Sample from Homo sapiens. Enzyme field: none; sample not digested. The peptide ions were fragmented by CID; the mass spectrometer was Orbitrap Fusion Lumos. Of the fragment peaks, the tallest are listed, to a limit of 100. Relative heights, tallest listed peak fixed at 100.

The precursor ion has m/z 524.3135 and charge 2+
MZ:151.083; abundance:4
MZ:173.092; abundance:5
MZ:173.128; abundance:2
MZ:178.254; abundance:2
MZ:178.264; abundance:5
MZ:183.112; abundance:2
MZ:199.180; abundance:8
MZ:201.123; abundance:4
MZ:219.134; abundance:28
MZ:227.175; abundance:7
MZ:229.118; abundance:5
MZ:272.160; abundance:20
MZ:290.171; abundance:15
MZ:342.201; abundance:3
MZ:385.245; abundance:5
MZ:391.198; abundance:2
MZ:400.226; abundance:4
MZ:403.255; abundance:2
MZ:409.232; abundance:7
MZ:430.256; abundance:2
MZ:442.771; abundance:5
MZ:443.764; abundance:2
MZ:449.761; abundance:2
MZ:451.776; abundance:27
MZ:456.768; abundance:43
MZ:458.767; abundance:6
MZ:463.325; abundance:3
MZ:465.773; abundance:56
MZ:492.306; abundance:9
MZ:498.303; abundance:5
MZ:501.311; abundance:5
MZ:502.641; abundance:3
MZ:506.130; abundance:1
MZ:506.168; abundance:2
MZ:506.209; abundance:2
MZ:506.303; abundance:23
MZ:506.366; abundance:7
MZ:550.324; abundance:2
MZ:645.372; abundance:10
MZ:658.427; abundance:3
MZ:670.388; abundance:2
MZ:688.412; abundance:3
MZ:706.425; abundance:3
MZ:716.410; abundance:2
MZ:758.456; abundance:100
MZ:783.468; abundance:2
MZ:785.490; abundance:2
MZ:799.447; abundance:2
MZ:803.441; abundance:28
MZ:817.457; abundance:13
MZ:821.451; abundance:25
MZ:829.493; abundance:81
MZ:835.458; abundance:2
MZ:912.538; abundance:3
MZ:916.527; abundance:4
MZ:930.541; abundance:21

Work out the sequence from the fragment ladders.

Neutral mass 1046.612 Da (precursor m/z 524.3135, 2+).

y series | from C-terminus | start H2O + H+ (19.018):
y2 219.134: +200.116 = perhaps L/I + S, or T + V (order unknown)
y3 290.171: +71.037 = A
y4 403.255: +113.084 = L/I
y5 550.324: +147.069 = F
y6 706.425: +156.101 = R
y7 821.451: +115.026 = D
What remains between the final y ion and the whole peptide (MH+)? 226.17 = a gap consistent with L/I + L/I

We read the b series from the N-terminus, starting from a proton (1.007):
b2 227.175: +226.168 = a gap consistent with L/I + L/I
b3 342.201: +115.026 = D
b4 498.303: +156.102 = R
b5 645.372: +147.069 = F
b6 758.456: +113.084 = L/I
b7 829.493: +71.037 = A
b8 930.541: +101.048 = T
The gap from the last b ion to the whole peptide (MH+, less water) is 99.07, which corresponds to V

Reading, N- to C-terminus: [gap 226.168]DRFLATV (unresolved stretches are given as masses). Leu and Ile weigh the same, so both are written L.

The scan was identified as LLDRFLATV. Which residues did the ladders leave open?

226.168 = LL (calculated 226.168)
Total: 1046.612 Da calculated, 1046.612 Da from the precursor.

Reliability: 99%
Interpreted peaks:
internal AT	173.092
a2	199.180
y2-H2O	201.123
y2	219.134
b2	227.175
internal LD	229.118
y3-H2O	272.160
y3	290.171
b3	342.201
y4-H2O	385.245
y4	403.255
b8-H2O++	456.768
y8-H2O++	458.767
b8++	465.773
b4	498.303
y5	550.324
b5	645.372
y6-H2O	688.412
y6	706.425
b6	758.456
y7-H2O	803.441
y7	821.451
b7	829.493
b8-H2O	912.538
y8-H2O	916.527
b8	930.541